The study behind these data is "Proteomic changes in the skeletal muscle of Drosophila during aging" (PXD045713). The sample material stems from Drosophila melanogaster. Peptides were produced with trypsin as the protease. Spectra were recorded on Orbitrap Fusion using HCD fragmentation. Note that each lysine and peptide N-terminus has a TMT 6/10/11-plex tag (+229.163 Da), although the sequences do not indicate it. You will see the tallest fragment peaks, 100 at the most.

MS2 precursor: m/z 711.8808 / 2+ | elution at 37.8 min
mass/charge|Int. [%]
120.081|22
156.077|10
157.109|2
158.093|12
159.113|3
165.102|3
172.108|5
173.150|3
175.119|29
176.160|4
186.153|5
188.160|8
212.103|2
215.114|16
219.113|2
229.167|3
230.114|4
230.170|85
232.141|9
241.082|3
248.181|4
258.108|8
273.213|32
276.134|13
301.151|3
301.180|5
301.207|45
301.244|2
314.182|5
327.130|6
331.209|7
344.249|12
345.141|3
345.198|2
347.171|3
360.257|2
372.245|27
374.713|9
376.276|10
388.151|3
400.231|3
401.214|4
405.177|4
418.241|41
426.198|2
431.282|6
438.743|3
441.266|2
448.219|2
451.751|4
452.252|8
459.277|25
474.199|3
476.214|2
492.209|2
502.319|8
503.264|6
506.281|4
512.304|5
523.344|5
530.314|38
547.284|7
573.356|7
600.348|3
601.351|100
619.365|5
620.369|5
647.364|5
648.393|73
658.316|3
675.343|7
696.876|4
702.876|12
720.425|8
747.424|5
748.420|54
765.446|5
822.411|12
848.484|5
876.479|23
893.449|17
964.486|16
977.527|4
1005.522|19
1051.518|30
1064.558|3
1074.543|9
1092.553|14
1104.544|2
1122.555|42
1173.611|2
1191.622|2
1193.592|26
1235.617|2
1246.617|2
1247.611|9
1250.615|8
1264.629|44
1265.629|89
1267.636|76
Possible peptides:
  AASAAFQESVGR	near certain, 99%
Modified residues: only the fixed ones
Mass error: +0.3 ppm
From protein: Tubulin-specific chaperone D (Tbcd, Q9VQ78)
Protein's organism: Drosophila melanogaster
Precursor neutral mass: 1421.747 Da
Order not shown by the fragments: none
Peak identities:
120.081 Imm-F
157.109 y1-H2O
158.093 y1-NH3
175.119 y1
212.103 int. ASA-H2O
215.114 y2-NH3
219.113 int. AF
230.114 int. ASA
230.170 cleaved tag
232.141 y2
258.108 int. QE
273.213 a1
276.134 int. FQ
301.151 int. ASAA
301.207 b1
314.182 y3-NH3
327.130 int. QES-H2O
331.209 y3
344.249 a2
345.141 int. QES
347.171 int. AFQ
372.245 b2
400.231 y4-H2O
401.214 y4-NH3
405.177 int. FQE
418.241 y4
431.282 a3
441.266 b3-H2O
459.277 b3
476.214 int. AFQE
492.209 int. FQES
502.319 a4
512.304 b4-H2O
530.314 b4
547.284 y5
573.356 a5
601.351 b5
658.316 y6-NH3
675.343 y6
702.876 precursor-H2O 2+
720.425 a6
748.420 b6
822.411 y7
848.484 a7
876.479 b7
893.449 y8
964.486 y9
977.527 a8
1005.522 b8
1051.518 y10
1064.558 a9
1074.543 b9-H2O
1092.553 b9
1104.544 y11-H2O
1122.555 y11
1173.611 b10-H2O
1191.622 b10